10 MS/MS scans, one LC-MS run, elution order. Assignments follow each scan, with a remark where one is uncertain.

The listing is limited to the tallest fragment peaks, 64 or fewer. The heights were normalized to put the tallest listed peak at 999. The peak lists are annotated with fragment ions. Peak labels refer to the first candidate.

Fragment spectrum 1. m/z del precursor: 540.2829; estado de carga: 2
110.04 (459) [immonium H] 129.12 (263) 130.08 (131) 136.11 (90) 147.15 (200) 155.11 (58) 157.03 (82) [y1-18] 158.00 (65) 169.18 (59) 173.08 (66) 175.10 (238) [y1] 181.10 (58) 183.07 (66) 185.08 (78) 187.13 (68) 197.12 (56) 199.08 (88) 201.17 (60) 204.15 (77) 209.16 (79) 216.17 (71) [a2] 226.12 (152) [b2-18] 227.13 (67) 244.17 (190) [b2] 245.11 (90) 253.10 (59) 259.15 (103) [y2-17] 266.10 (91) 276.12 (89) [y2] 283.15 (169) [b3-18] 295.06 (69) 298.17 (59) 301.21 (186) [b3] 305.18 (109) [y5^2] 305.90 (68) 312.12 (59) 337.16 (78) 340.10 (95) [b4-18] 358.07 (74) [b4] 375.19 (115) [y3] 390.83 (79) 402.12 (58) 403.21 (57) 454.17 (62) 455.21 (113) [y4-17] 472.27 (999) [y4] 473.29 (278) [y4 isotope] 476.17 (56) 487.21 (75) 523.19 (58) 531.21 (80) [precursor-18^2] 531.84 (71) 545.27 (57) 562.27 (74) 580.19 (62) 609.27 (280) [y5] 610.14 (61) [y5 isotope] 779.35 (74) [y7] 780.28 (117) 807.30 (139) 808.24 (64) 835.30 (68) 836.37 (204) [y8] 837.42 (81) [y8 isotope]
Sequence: ENGGLHPVTR
Conf.: 0.99

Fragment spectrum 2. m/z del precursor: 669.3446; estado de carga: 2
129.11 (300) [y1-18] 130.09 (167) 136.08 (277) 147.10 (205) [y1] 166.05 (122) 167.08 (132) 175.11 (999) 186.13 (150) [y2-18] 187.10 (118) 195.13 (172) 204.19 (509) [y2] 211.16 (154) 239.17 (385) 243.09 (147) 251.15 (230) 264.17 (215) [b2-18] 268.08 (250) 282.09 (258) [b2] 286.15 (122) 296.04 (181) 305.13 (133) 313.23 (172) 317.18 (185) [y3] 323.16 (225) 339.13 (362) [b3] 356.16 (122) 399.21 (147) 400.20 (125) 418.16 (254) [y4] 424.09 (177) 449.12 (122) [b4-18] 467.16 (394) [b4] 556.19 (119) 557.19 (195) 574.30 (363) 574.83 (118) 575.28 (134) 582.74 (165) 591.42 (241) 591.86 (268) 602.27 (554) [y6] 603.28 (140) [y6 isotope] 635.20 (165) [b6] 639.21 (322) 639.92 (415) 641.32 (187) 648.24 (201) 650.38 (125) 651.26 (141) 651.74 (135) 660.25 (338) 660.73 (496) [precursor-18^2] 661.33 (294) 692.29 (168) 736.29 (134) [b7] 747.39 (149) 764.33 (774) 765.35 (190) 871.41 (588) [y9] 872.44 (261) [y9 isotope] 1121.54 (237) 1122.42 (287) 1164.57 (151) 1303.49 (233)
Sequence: (+43.01)-THGQPATPSTIGK
Conf.: 0.90

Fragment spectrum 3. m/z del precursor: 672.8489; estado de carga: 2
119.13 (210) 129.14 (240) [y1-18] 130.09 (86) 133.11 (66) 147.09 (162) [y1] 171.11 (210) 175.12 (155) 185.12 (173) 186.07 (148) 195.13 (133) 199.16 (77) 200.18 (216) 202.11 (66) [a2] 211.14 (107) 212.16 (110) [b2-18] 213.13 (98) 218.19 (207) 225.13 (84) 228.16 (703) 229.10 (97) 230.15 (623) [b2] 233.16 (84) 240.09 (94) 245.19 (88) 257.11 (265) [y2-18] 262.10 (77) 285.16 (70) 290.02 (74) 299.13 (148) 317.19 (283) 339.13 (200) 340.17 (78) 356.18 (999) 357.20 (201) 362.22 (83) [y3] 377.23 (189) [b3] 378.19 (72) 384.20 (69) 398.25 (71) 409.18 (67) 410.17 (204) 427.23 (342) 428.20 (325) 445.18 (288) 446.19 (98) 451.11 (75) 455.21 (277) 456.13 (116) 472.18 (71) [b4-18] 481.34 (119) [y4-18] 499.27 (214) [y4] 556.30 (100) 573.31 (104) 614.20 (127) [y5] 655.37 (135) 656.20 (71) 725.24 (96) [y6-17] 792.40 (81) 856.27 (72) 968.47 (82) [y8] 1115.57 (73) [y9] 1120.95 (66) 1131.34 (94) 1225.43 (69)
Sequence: TQFIIQN(+0.98)HSQK
Conf.: 0.98

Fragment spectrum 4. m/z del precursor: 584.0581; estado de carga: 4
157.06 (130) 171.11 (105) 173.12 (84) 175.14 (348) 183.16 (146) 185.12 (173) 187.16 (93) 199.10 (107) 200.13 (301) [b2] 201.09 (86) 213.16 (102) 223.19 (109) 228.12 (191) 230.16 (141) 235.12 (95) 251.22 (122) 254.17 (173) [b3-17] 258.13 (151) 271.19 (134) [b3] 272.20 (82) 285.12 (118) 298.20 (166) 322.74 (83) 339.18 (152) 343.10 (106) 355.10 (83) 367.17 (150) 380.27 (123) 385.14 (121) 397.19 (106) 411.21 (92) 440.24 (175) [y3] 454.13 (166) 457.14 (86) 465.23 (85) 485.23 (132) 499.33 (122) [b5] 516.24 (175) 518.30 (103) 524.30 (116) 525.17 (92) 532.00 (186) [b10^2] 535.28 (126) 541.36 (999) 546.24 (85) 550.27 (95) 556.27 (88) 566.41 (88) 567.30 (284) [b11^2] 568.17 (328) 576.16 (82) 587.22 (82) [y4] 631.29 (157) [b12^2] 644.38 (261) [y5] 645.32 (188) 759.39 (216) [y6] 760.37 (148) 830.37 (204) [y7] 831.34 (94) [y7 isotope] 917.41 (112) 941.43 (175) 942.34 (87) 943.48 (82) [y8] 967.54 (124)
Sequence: KAAIDNAIHQAQELAN(+0.98)GFHRK
Conf.: 0.98

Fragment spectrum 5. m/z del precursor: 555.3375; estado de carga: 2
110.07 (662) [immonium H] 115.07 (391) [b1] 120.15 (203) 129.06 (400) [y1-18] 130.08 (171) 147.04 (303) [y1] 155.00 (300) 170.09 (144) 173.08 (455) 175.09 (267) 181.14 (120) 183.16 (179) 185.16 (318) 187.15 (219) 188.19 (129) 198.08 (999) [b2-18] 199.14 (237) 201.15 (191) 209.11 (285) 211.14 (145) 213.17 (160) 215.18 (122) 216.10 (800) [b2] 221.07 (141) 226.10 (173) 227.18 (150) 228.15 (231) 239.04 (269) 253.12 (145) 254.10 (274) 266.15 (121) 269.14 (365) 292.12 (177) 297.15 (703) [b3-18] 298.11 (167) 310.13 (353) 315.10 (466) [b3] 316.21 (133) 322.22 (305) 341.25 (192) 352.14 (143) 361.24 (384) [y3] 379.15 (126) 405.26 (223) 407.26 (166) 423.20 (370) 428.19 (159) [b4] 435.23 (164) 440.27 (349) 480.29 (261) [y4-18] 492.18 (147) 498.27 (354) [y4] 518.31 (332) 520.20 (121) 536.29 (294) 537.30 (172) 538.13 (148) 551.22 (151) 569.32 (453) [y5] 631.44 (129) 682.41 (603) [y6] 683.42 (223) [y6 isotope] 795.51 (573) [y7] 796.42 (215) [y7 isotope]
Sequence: (+43.01)-ATVILAHTIK
Conf.: 0.85

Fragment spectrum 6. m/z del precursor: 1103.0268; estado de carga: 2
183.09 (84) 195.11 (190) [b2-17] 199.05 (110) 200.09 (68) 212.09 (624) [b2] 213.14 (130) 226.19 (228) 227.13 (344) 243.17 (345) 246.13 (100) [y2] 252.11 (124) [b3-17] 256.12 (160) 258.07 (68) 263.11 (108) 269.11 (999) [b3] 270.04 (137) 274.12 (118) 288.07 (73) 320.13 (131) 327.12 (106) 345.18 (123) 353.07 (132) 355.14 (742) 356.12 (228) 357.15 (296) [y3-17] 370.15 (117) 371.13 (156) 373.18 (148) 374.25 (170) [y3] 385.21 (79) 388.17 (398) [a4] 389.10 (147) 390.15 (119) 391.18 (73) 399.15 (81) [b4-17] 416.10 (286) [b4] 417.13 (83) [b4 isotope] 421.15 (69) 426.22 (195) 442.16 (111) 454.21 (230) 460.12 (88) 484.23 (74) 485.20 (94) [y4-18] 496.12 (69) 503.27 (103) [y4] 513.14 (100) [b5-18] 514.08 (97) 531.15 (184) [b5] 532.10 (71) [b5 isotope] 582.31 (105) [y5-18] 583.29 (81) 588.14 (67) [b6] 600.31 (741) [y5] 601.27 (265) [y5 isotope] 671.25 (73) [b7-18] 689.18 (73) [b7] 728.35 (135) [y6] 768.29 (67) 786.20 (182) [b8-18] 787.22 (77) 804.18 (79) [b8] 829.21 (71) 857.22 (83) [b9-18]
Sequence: N(-17.03)NGFDGTDAVLEFNKPEQVK
Conf.: 0.35
Next best: NN(-17.03)GFDGTDAVLEFNKPEQVK, 0.35
The doubt is over which residue is modified.

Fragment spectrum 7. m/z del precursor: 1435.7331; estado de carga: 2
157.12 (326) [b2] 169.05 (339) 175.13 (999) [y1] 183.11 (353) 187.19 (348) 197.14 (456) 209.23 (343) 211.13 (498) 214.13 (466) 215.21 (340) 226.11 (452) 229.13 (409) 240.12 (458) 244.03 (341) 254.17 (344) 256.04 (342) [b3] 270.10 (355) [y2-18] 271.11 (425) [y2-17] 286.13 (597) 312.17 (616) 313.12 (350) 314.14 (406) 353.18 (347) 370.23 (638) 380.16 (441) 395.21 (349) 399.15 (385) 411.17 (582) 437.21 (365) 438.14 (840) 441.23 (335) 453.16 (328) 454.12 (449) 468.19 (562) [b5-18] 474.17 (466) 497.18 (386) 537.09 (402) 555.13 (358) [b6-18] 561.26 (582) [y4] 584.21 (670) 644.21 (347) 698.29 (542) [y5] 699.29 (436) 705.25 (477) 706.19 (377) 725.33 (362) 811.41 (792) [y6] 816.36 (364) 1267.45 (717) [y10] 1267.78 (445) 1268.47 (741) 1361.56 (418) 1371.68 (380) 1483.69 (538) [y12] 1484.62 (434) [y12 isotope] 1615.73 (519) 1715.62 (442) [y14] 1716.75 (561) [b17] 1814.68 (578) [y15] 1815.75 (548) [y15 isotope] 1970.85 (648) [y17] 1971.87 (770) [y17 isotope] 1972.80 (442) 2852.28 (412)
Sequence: GVVETSLNVGVVTMTDNNVEIHC(+57.02)LIR as its M+1 isotope
Conf.: 0.90

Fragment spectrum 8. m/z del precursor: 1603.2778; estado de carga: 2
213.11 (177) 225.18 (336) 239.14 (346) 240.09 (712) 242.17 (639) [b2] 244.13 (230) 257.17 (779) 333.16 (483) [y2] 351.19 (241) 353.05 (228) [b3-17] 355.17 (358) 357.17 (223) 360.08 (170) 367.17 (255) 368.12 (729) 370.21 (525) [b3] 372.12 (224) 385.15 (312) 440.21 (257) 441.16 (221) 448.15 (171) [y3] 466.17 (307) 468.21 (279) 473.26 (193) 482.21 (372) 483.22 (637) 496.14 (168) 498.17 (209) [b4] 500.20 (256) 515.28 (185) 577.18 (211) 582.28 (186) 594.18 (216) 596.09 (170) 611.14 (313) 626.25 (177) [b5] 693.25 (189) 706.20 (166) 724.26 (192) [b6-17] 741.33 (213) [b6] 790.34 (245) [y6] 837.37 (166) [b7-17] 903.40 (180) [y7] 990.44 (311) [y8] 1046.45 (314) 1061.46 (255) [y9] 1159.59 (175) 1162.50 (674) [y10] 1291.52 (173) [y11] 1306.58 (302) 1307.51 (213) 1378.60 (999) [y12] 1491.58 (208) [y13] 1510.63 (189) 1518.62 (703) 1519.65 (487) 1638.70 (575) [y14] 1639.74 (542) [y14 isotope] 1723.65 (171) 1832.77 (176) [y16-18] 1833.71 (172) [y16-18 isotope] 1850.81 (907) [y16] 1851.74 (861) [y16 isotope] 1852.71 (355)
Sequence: IQQQQDIDNGTLPDFISETASIRDADWK as its M+1 isotope
Conf.: 0.98

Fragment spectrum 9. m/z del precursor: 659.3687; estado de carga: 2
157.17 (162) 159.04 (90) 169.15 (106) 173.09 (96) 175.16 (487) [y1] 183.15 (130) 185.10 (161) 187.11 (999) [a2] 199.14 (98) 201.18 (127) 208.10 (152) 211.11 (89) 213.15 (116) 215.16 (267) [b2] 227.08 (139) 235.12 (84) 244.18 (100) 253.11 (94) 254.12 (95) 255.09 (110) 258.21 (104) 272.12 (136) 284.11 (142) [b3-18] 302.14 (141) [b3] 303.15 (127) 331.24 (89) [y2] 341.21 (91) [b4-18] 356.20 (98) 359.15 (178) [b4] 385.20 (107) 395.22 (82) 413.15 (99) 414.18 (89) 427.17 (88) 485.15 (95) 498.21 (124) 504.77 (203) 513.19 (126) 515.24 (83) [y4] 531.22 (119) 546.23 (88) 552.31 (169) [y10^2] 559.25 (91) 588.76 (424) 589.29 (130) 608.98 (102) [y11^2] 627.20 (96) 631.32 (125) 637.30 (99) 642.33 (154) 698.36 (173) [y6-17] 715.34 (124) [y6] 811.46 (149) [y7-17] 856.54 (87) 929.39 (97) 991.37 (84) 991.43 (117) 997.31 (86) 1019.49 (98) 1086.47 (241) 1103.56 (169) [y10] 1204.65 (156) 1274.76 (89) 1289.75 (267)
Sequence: TLSGMLAEAIRR
Conf.: 0.99

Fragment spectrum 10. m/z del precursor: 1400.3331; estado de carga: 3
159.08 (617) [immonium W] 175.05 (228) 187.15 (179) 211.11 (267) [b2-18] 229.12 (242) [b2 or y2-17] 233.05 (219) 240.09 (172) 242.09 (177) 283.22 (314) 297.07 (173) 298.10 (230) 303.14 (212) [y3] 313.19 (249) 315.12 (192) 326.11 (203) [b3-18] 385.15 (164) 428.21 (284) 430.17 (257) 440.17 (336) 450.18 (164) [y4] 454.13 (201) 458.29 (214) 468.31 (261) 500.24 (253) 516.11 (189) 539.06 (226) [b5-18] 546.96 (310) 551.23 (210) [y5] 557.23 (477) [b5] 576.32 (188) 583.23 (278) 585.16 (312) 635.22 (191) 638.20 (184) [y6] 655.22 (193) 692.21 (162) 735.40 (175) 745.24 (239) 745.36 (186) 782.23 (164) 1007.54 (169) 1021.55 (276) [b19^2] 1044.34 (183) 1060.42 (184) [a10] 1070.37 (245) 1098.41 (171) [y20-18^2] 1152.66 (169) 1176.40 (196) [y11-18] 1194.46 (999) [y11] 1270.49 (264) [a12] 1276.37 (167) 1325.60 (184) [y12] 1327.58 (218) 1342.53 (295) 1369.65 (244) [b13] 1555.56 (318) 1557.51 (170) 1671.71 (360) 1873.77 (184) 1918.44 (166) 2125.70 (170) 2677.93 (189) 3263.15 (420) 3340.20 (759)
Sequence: MPDGREVTTTPLAADDWKGVEPIYETMPGWSESTFGVK as its M+1 isotope
Conf.: 0.90

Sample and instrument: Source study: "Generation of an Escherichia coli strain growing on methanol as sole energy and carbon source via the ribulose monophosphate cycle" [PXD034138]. The material is from Escherichia coli. The study compares the proteome of an ancestral methanol-dependent Escherichia coli strain (BW25113 ΔfrmA ΔtpiA expressing mdh, hps and phi) grown on methanol plus pyruvate with that of an evolved synthetic methylotroph grown on methanol alone. Five biological replicate cultures per strain were harvested at mid-exponential phase and analysed by label-free proteomics. Conditions of this sample: material: cells. Protease for the digest: trypsin. Instrument for these spectra: Orbitrap Fusion Lumos. The fragment scans are low resolution (about ±0.5 m/z).